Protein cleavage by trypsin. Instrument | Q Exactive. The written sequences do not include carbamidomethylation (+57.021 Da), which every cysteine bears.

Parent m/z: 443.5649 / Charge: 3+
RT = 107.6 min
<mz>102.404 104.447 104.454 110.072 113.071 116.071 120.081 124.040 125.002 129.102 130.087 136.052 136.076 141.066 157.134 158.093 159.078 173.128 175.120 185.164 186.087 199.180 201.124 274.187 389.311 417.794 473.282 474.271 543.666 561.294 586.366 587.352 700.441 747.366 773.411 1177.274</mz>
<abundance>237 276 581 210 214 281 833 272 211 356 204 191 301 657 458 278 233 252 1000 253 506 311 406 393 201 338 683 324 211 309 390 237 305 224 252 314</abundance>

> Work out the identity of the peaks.
* 175.120 = y1
* 274.187 = y2
* 474.271 = y4
* 561.294 = y5
* 747.366 = y7
* 186.087 = b2
* 158.093 = a2

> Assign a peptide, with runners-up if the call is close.
ANLSPVDASAEVR
Reliability: 99%
Other contenders: none found

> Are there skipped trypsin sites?
It has none.

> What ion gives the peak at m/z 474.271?
m/z: 474.271 | Ion: y4 | Description: the last 4 residues (AEVR), charge 1+